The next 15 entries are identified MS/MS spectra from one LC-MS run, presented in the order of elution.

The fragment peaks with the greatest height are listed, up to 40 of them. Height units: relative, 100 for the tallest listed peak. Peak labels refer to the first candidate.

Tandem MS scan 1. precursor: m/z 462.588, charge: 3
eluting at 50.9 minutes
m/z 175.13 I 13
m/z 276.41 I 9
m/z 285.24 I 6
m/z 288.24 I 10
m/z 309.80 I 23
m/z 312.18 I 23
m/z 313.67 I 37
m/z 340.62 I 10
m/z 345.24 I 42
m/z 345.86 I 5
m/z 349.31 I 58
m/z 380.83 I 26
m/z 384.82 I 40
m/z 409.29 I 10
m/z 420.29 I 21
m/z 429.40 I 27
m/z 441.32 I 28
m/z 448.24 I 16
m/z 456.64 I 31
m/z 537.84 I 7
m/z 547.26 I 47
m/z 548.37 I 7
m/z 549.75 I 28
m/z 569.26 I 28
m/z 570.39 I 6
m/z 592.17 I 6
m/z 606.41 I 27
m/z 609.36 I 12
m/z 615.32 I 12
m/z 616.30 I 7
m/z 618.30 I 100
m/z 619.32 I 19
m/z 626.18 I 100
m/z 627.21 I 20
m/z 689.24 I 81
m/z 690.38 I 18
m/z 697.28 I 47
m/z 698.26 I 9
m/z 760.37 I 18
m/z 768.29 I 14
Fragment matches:
y1 +R	175.13
y2 +H	312.18
y4 +QE	569.26
y4(2+)	285.24
y5 +G	626.18
y5(2+)	313.67
y6 +A	697.28
y6(2+)	349.31
y7 +A	768.29
y7(2+)	384.82
b2 +[+229.1629]-FA	448.24
b3 +V	547.26
b4 +A	618.30
b4(2+)	309.80
b5 +A	689.24
b5(2+)	345.24
b6 +A	760.37
b6(2+)	380.83
b7(2+) +G	409.29
b9(2+) +QE	537.84
b10(2+) +H	606.41
y8(2+) or a2	420.29
p-H2O(3+)	456.64
b3 M+1	548.37
y4 M+1	570.39
b4 M+1	619.32
y5 M+1	627.21
b5 M+1	690.38
y6 M+1	698.26
Putative IDs: {"[+229.1629]-FAVAAAGQEHR": "99%"}
Explained intensity: 85%

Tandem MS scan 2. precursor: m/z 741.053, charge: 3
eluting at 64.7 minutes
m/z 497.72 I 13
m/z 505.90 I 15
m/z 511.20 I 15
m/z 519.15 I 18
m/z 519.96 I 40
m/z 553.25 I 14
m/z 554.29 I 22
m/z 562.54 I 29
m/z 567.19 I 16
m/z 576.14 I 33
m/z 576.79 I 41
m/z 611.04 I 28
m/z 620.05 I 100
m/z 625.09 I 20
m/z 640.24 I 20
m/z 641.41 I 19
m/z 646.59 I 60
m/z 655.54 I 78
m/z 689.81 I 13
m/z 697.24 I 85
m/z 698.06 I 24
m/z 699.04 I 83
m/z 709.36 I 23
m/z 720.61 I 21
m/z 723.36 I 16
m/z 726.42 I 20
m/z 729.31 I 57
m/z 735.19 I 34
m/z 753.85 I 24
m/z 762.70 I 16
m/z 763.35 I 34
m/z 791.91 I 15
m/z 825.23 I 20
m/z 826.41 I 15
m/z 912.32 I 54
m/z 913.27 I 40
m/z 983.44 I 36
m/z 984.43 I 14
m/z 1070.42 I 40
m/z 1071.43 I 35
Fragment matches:
y5	553.25
y6 +S	640.24
y7 +G	697.24
y8 +Q	825.23
y9 +S	912.32
y10 +A	983.44
y11 +S	1070.42
b7(2+)	519.96
b8(2+) +L	576.79
b9(2+) +S	620.05
b10(2+) +A	655.54
b11(2+) +S	699.04
b12(2+) +Q	763.35
b13(2+) +G	791.91
b11-H2O(2+)	689.81
b12-H2O(2+)	753.85
p-H2O(3+)	735.19
y7 M+1	698.06
y9 M+1	913.27
y10 M+1	984.43
Putative IDs: {"[+229.1629]-RTLSYSTLSASQGSGYGTR": "90%"}
Explained intensity: 62%

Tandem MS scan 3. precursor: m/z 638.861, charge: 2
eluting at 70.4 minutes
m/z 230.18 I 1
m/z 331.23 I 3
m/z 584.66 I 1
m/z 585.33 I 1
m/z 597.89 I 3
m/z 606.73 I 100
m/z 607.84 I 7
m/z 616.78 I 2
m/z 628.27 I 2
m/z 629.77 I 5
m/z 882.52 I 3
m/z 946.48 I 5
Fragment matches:
y8	946.48
b1 +[+229.1629]-T	331.23
b4 +PAE	628.27
p-H2O(2+)	629.77
Putative IDs: {"[+229.1629]-TPAEITIM[+15.9949]R": "90%"}
Explained intensity: 10%

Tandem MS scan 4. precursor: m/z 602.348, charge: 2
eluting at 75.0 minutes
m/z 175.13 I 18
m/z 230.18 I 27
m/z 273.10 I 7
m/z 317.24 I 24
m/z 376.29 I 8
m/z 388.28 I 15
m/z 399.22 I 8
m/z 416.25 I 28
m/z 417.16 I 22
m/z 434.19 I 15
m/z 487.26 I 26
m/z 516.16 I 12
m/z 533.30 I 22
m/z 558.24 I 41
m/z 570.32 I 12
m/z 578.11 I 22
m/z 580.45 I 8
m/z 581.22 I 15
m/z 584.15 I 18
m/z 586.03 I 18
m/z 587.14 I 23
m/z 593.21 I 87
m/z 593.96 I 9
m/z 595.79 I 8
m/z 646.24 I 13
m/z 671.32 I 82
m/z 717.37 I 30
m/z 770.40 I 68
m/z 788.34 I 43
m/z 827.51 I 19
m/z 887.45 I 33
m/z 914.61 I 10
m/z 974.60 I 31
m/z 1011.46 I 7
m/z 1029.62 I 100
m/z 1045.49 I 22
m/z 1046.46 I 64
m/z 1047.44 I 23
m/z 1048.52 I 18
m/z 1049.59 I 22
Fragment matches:
y1 +R	175.13
y4 +GSD	434.19
y5 +V	533.30
y6 +L	646.24
y7 +A	717.37
y8 +A	788.34
y9 +V	887.45
b1 +[+229.1629]-S	317.24
b2 +V	416.25
b3 +A	487.26
b4 +A	558.24
b5 +L	671.32
b6 +V	770.40
b7 +G	827.51
b8 +S	914.61
b9 +D	1029.62
y2-NH3	273.10
y5-NH3	516.16
b9-H2O	1011.46
a2	388.28
p-H2O(2+)	593.21
Putative IDs: {"[+229.1629]-SVAALVGSDR": "99%"}
Explained intensity: 65%

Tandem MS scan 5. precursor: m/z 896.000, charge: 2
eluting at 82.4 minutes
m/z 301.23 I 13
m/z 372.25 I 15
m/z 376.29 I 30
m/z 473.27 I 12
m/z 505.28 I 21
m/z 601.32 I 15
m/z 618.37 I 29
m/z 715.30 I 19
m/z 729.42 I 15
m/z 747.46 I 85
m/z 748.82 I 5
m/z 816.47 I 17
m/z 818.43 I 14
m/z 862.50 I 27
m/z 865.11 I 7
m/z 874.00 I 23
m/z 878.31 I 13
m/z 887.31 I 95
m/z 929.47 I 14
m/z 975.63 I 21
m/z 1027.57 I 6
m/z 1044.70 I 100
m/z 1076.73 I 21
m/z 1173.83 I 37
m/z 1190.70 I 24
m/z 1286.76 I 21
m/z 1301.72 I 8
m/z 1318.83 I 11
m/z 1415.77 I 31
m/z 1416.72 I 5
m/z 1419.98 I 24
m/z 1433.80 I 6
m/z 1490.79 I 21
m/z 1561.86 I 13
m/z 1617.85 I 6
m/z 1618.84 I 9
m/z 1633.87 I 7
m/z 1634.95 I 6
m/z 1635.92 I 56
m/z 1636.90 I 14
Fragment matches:
y1 +K[+229.1629]	376.29
y2 +E	505.28
y3 +I	618.37
y4 +E	747.46
y5 +D	862.50
y6 +L	975.63
y7 +T	1076.73
y8 +N	1190.70
y9 +Q	1318.83
y10 +T	1419.98
y11 +A	1490.79
b1 +[+229.1629]-A	301.23
b2 +A	372.25
b3 +T	473.27
b4 +Q	601.32
b5 +N	715.30
b6 +T	816.47
b7 +L	929.47
b8 +D	1044.70
b9 +E	1173.83
b10 +I	1286.76
b11 +E	1415.77
y4-H2O	729.42
y9-NH3	1301.72
b8-NH3	1027.57
p-H2O(2+)	887.31
b11 M+1	1416.72
Putative IDs: {"[+229.1629]-AATQNTLDEIEK[+229.1629]": "99%"}
Explained intensity: 80%

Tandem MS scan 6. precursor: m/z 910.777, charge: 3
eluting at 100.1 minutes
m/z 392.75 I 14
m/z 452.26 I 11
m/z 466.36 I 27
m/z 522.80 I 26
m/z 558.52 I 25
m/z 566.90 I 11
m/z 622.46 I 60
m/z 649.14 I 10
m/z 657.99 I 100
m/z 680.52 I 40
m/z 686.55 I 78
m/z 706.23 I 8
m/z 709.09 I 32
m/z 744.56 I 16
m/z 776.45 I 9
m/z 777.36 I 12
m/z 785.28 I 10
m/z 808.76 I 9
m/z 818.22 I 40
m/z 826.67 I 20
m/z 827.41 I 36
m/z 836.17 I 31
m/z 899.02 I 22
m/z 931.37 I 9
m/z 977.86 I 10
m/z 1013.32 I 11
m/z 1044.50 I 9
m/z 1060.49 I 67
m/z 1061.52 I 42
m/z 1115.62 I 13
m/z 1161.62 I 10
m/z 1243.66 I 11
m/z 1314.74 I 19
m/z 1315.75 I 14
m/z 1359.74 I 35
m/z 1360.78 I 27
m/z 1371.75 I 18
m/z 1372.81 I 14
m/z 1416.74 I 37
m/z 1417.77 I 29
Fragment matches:
y7	777.36
y9 +PW	1060.49
y10 +T	1161.62
y12 +PT	1359.74
y12(2+)	680.52
y13 +G	1416.74
y13(2+)	709.09
y14(2+) +A	744.56
y15(2+) +Q	808.76
b5(2+)	392.75
b6 +F	931.37
b6(2+)	466.36
b7 +L	1044.50
b7(2+)	522.80
b8 +A	1115.62
b8(2+)	558.52
b9 +Q	1243.66
b9(2+)	622.46
b10 +A	1314.74
b10(2+)	657.99
b11 +G	1371.75
b11(2+)	686.55
b13(2+) +PT	785.28
b14(2+) +T	836.17
b16(2+) +PW	977.86
b17(2+) +A	1013.32
b13-H2O(2+)	776.45
y9 M+1	1061.52
b10 M+1	1315.75
y12 M+1	1360.78
b11 M+1	1372.81
y13 M+1	1417.77
Putative IDs: {"[+229.1629]-HC[+57.0215]GEAFLAQAGPTTPWATDTVDR": "99%"}
Explained intensity: 85%

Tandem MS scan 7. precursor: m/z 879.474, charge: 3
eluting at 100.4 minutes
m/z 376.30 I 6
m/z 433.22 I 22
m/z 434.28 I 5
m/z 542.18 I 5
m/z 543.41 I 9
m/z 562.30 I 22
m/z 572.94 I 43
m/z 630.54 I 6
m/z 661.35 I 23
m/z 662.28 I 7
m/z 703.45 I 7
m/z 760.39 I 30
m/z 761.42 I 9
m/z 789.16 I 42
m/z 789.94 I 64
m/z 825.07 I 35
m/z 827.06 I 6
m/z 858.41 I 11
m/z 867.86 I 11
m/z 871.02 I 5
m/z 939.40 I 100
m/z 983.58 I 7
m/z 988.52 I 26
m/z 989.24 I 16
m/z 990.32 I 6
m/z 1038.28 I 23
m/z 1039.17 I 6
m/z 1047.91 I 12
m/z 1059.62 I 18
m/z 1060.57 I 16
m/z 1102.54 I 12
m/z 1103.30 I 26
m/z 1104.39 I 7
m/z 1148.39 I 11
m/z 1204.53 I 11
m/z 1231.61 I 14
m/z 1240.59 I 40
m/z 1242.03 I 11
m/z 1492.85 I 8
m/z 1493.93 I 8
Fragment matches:
y1 +K[+229.1629]	376.30
y2 +G	433.22
y3 +E	562.30
y4 +V	661.35
y5 +V	760.39
y7 +LD	988.52
y8 +A	1059.62
y10 +GD	1231.61
y12 +TC[+57.0215]	1492.85
y15(2+) +EK[+229.1629]D	1047.91
b3 +[+229.1629]-LAE	543.41
b6(2+) +EK[+229.1629]D	572.94
b8(2+) +TC[+57.0215]	703.45
b10(2+) +GD	789.16
b11(2+) +A	825.07
b13(2+) +LD	939.40
b15(2+) +VV	1038.28
b16(2+) +E	1102.54
y6-NH3	858.41
y2 M+1	434.28
y4 M+1	662.28
y5 M+1	761.42
y12 M+1	1493.93
Putative IDs: {"[+229.1629]-LAEEK[+229.1629]DTC[+57.0215]GDALDVVEGK[+229.1629]": "99%"}
Explained intensity: 66%

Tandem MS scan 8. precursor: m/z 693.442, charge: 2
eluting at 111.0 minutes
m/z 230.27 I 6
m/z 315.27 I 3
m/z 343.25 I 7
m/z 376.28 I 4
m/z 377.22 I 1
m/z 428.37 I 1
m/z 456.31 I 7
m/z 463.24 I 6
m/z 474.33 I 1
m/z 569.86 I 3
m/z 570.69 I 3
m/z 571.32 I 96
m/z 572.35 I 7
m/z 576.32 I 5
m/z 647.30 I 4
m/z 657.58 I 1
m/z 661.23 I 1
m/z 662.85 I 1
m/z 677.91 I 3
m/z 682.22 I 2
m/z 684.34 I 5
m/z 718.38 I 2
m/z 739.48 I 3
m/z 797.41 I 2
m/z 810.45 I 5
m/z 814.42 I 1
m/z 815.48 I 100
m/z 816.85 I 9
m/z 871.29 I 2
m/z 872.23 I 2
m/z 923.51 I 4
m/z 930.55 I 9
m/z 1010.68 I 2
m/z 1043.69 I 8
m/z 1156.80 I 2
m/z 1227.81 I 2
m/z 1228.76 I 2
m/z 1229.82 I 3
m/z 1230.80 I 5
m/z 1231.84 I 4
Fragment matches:
y1 +K[+229.1629]	376.28
y2 +S	463.24
y3 +L	576.32
y4 +A	647.30
y6 +PA	815.48
y7 +D	930.55
y8 +L	1043.69
b1 +[+229.1629]-L	343.25
b2 +L	456.31
b3 +D	571.32
b5 +PA	739.48
b6 +A	810.45
b7 +L	923.51
a1	315.27
p-H2O(2+)	684.34
y1 M+1	377.22
b3 M+1	572.35
Putative IDs: {"[+229.1629]-LLDPAALSK[+229.1629]": "99%"}
Explained intensity: 82%

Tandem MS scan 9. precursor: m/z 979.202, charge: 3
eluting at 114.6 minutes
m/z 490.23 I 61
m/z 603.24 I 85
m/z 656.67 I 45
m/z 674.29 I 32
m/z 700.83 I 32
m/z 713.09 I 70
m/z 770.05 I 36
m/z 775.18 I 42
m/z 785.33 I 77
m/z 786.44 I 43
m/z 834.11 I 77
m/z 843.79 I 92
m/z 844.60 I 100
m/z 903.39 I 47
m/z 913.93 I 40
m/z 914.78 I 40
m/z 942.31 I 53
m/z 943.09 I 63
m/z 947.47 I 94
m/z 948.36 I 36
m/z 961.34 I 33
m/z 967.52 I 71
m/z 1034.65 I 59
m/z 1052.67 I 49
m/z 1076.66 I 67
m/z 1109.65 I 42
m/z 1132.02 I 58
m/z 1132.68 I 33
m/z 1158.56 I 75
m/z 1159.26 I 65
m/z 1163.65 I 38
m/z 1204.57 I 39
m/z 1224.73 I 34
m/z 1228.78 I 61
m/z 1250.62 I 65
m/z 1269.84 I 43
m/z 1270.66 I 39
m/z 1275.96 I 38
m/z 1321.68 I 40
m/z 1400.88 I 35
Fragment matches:
y7	785.33
y10 +PAV	1052.67
y11 +G	1109.65
y12 +C[+57.0215]	1269.84
y25(2+)	1275.96
b11(2+)	656.67
b12(2+) +L	713.09
b14(2+) +LE	834.11
b22(2+)	1204.57
y10-H2O	1034.65
y7 M+1	786.44
y12 M+1	1270.66
Putative IDs: {"[+229.1629]-RPPAQPVPPAALLEC[+57.0215]GPAVGAQWPAR": "90%"}
Explained intensity: 29%

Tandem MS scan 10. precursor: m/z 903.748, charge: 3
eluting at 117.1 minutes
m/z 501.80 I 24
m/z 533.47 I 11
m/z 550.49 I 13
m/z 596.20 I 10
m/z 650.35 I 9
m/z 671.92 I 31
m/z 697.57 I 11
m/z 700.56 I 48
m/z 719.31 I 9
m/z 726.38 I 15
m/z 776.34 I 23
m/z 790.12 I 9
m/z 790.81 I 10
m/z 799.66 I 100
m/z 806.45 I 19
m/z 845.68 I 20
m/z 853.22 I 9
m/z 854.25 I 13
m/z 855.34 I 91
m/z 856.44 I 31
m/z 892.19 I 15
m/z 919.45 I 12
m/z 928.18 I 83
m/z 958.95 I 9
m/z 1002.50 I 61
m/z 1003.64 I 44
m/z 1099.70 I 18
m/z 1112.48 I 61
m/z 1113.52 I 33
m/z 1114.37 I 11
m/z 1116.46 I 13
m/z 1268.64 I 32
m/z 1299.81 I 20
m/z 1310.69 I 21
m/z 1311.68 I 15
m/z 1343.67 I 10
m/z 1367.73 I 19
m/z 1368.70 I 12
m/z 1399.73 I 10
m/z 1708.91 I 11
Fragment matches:
y6	719.31
y7 +G	776.34
y9 +PE	1002.50
y9(2+)	501.80
y10 +N	1116.46
y12(2+) +PE	671.92
y13 +G	1399.73
y13(2+)	700.56
y15(2+) +PT	799.66
y17(2+) +PC[+57.0215]	928.18
b3 +[+229.1629]-FYW	726.38
b4 +E	855.34
b6 +PC[+57.0215]	1112.48
b8 +PT	1310.69
b9 +G	1367.73
b12(2+) +PEN	854.25
y15-NH3(2+) or y15-H2O(2+)	790.81
b4 M+1	856.44
y9 M+1	1003.64
b6 M+1	1113.52
b8 M+1	1311.68
b9 M+1	1368.70
Putative IDs: {"[+229.1629]-FYWEPC[+57.0215]PTGPENPEGGEC[+57.0215]VVR": "99%"}
Explained intensity: 75%

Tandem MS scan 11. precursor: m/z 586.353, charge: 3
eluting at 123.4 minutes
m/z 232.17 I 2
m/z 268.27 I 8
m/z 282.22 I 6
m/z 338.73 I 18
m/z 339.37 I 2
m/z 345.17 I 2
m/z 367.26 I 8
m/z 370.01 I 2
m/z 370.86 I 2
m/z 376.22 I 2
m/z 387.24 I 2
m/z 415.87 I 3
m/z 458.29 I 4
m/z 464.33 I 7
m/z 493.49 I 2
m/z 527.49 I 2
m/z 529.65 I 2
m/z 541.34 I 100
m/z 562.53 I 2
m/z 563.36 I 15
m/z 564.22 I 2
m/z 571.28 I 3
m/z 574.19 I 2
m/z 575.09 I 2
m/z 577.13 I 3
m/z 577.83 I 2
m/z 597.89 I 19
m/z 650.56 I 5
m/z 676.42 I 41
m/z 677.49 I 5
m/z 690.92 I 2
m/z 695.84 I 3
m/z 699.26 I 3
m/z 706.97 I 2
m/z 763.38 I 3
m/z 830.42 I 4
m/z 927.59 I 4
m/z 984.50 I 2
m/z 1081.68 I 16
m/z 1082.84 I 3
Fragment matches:
y2 +GR	232.17
y4 +LL	458.29
y5 +L	571.28
y6 +Q	699.26
y9 +GPM	984.50
y10 +P	1081.68
y10(2+)	541.34
y11(2+) +L	597.89
y13(2+) +PV	695.84
b1 +[+229.1629]-H	367.26
b3 +PV	563.36
b3(2+)	282.22
b4 +L	676.42
b4(2+)	338.73
b10(2+)	650.56
b11(2+) +L	706.97
b12(2+) +L	763.38
b3 M+1	564.22
b4 M+1	677.49
y10 M+1	1082.84
Putative IDs: {"[+229.1629]-HPVLPGPMQLLLGR": "99%"}
Explained intensity: 81%

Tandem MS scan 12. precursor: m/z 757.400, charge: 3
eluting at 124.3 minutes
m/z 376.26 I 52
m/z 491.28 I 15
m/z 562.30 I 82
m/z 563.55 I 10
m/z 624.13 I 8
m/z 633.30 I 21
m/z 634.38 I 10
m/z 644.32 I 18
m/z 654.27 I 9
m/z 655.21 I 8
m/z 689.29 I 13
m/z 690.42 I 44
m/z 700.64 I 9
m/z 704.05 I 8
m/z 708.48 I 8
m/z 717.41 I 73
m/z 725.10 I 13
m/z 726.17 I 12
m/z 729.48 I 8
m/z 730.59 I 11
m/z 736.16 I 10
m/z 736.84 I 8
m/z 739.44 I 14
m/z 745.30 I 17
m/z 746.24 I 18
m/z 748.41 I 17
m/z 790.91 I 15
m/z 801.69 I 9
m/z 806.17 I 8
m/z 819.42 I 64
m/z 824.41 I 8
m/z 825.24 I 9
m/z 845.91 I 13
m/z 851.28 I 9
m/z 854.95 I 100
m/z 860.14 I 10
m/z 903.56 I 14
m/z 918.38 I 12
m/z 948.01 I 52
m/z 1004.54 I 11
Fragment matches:
y1 +K[+229.1629]	376.26
y2 +W	562.30
y4 +GA	690.42
y5 +E	819.42
y6 +V	918.38
b5	717.41
b6 +W	903.56
b7 +T	1004.54
b12(2+)	790.91
b14(2+) +GA	854.95
b15(2+) +W	948.01
b14-H2O(2+)	845.91
y3 or b9(2+)	633.30
Putative IDs: {"[+229.1629]-LVSTSWTTC[+57.0215]SVEGAWK[+229.1629]": "99%"}
Explained intensity: 65%

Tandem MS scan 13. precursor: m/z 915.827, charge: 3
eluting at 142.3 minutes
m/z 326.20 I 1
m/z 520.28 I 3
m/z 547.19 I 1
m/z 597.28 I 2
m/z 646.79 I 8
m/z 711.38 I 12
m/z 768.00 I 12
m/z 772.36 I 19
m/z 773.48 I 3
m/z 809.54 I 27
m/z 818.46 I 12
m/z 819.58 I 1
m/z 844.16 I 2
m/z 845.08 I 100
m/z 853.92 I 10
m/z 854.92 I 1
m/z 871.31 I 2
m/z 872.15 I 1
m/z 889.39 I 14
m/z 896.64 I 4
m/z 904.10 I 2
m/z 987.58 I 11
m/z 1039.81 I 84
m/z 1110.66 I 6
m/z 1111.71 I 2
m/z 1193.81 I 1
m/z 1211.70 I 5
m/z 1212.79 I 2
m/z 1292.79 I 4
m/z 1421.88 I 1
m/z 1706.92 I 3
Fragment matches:
y8	772.36
y9 +V	871.31
y11 +PA	1039.81
y11(2+)	520.28
y12 +A	1110.66
y13 +T	1211.70
b5	809.54
b6 +S	896.64
b10	1292.79
b11 +E	1421.88
b11(2+)	711.38
b13(2+) +IT	818.46
b14 +A	1706.92
b14(2+)	853.92
b17(2+) +PAV	987.58
b14-H2O(2+)	845.08
b10(2+) or b4	646.79
b12(2+) or y16-H2O(2+)	768.00
y8 M+1	773.48
y9 M+1	872.15
y12 M+1	1111.71
y13 M+1	1212.79
Putative IDs: {"[+229.1629]-FGLVYSPEAVEITAPAVPGATAAER": "99%"}
Explained intensity: 93%

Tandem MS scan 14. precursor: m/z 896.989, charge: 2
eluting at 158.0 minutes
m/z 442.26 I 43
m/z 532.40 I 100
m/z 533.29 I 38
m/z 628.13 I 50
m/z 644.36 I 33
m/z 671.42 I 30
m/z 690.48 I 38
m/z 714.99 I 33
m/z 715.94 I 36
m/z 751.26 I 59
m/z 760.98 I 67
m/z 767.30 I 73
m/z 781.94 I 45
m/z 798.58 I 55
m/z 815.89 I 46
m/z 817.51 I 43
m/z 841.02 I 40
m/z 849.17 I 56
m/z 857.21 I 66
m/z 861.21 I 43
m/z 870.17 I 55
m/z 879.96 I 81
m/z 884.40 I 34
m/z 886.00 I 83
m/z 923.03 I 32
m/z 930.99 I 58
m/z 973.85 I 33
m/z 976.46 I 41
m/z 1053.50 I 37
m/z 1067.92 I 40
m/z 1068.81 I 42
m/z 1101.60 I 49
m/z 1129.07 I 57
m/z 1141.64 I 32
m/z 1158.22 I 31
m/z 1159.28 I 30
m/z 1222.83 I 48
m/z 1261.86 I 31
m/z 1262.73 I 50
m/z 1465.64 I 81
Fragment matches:
y4	532.40
b2 +[+229.1629]-VL	442.26
y4 M+1	533.29
Putative IDs: {"[+229.1629]-VLIADEFEDFLPR": "90%"}
Explained intensity: 9%

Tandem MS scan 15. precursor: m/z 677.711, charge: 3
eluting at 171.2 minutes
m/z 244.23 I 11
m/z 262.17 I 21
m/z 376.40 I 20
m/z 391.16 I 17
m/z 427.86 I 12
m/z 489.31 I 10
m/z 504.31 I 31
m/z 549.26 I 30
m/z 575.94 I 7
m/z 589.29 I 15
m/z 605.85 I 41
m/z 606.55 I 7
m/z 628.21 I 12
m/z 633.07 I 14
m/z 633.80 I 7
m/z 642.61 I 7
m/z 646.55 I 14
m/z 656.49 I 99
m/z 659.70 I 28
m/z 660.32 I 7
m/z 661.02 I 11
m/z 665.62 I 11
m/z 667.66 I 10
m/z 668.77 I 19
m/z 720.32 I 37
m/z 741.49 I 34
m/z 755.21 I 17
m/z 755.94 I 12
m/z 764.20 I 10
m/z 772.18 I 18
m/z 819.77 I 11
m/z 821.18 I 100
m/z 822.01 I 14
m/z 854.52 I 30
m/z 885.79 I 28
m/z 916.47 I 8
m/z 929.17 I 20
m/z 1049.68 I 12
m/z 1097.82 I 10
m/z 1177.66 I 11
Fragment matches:
y2 +SR	262.17
y3 +E	391.16
y4 +I	504.31
y5 +E	633.07
y6 +S	720.32
y9 +DIT	1049.68
y10 +Q	1177.66
y10(2+)	589.29
b4	628.21
b5 +L	741.49
b6 +I	854.52
b6(2+)	427.86
b8 +QD	1097.82
b8(2+)	549.26
b9(2+) +I	605.85
b10(2+) +T	656.49
b12(2+) +SE	764.20
b14(2+) +IE	885.79
b15(2+) +S	929.17
y8-H2O	916.47
b13(2+) or y7	821.18
Putative IDs: {"[+229.1629]-VAEVLIQDITSEIESR": "99%"}
Explained intensity: 71%

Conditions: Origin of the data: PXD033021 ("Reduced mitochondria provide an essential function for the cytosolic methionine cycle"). The sample was obtained from Paratrimastix pyriformis. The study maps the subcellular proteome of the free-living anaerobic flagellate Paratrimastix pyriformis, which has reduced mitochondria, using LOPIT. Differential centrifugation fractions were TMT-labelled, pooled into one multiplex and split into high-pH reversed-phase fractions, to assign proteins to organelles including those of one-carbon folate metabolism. Sample details: material: cells; tmt channels: differential centrifugation subcellular fractions (LOPIT). Proteins were cut into peptides with trypsin. Acquired on Orbitrap Fusion with CID. Expect fragment mass errors of up to 0.5 m/z.